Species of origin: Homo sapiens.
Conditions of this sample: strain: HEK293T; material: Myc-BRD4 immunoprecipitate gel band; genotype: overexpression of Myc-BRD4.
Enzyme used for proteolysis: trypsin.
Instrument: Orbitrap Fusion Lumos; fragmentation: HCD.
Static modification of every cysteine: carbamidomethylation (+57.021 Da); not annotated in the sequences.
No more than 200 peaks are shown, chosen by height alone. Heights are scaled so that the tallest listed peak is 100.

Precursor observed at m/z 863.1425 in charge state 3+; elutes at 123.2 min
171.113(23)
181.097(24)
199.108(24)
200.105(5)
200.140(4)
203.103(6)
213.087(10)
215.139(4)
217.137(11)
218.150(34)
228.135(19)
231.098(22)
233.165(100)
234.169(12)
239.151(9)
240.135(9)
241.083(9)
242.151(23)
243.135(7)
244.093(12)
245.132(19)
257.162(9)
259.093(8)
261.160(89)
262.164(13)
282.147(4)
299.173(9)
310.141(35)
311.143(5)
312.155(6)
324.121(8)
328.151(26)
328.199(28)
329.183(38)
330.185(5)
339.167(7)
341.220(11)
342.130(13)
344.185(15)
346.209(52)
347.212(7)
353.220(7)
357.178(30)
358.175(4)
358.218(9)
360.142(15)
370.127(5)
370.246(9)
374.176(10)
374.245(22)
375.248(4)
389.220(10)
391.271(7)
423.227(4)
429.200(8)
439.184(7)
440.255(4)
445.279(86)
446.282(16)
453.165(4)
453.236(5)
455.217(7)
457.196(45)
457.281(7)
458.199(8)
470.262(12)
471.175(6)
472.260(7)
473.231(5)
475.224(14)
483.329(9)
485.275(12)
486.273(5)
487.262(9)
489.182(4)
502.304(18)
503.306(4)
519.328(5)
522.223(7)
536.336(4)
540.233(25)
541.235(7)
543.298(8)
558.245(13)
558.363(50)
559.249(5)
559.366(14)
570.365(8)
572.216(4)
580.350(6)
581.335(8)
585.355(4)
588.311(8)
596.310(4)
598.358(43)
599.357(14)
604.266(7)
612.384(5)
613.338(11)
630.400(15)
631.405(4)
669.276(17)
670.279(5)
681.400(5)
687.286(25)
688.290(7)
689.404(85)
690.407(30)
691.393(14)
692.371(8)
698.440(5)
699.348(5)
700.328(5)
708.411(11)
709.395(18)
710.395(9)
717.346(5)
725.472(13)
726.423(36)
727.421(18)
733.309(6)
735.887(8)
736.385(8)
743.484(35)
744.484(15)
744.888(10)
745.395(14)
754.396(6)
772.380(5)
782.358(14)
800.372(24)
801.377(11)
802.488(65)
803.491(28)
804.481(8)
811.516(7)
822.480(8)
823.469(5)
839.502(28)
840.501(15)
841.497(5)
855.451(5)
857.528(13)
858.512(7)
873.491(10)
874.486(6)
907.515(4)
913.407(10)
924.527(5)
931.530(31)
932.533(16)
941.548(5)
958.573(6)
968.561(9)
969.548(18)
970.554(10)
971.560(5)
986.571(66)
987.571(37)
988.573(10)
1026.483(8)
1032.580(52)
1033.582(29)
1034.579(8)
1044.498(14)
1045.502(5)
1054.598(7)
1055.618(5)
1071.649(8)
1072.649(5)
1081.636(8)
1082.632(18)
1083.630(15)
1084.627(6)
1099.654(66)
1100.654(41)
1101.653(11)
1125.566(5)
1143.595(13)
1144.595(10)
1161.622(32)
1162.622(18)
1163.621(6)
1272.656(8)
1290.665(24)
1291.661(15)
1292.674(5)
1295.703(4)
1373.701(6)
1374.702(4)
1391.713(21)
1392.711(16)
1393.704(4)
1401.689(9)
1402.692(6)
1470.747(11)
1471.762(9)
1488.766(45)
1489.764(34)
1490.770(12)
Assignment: LFLQKINELPTEETEIMIVQAK
Match confidence: very strong
Elemental formula: C117H195N27O36S | Calculated mass: 2586.3979 Da | Error: +3.0 ppm | Share of listed intensity explained: 75% | Bond coverage: 19 of 21 | Taxon: Homo sapiens | Neutral mass: 2586.406 Da
Marked peaks:
ion	m/z
y2	218.150
y3	346.209
y4	445.279
y5	558.363
y6	689.404
y7	802.488
y8	931.530
y9	1032.580
y10	1161.622
y11	1290.665
y12	1391.713
y13	1488.766
y13++	744.888
b2	261.160
b3	374.245
b4	502.304
b5	630.400
b6	743.484
b7	857.528
b8	986.571
b9	1099.654
y2-H2O	200.140
y3-H2O	328.199
y3-NH3	329.183
y11-H2O	1272.656
y12-H2O	1373.701
y13-H2O	1470.747
y13-H2O++	735.887
b4-NH3	485.275
b5-H2O	612.384
b6-H2O	725.472
b8-H2O	968.561
b8-NH3	969.548
b9-H2O	1081.636
b9-NH3	1082.632
a2	233.165
a8	958.573
int. PT-CO	171.113
int. PT-H2O	181.097
int. PT	199.108
int. QA	200.105
int. TE-CO	203.103
int. TE-H2O	213.087
int. EL-CO	215.139
int. IM-CO	217.137
int. IN	228.135
int. TE	231.098
int. EE-H2O	241.083
int. LQ	242.151
int. EL	243.135
int. NE	244.093
int. IM	245.132
int. QK	257.162
int. EE	259.093
int. VQA	299.173
int. PTE-H2O	310.141
int. PTE	328.151
int. INE-H2O	339.167
int. IVQ	341.220
int. TEE-H2O	342.130
int. TEI	344.185
int. INE	357.178
int. IMI	358.218
int. TEE	360.142
int. LQK	370.246
int. EIM	374.176
int. FLQ	389.220
int. PTEE	457.196
int. INEL	470.262
int. MIVQ	472.260
int. TEIM	475.224
int. LQKI	483.329
int. EIMI	487.262
int. EETE	489.182
int. PTEET	558.245
int. PTEETE	687.286
a2 13C	234.169
b2 13C	262.164
int. PTE-H2O 13C	311.143
y3-NH3 13C	330.185
y3 13C	347.212
b3 13C	375.248
y4 13C	446.282
int. PTEE 13C	458.199
b4 13C	503.306
int. PTEET 13C	559.249
y5 13C	559.366
b5 13C	631.405
int. PTEETE 13C	688.290
y6 13C	690.407
y13-H2O++ 13C	736.385
b6 13C	744.484
y13++ 13C	745.395
y7 13C	803.491
y8 13C	932.533
b8-NH3 13C	970.554
b8-NH3 13C2	971.560
b8 13C	987.571
b8 13C2	988.573
y9 13C	1033.582
y9 13C2	1034.579
b9-NH3 13C	1083.630
b9-NH3 13C2	1084.627
b9 13C	1100.654
b9 13C2	1101.653
y10 13C	1162.622
y10 13C2	1163.621
y11 13C	1291.661
y11 13C2	1292.674
y12-H2O 13C	1374.702
y12 13C	1392.711
y12 13C2	1393.704
y13-H2O 13C	1471.762
y13 13C	1489.764
y13 13C2	1490.770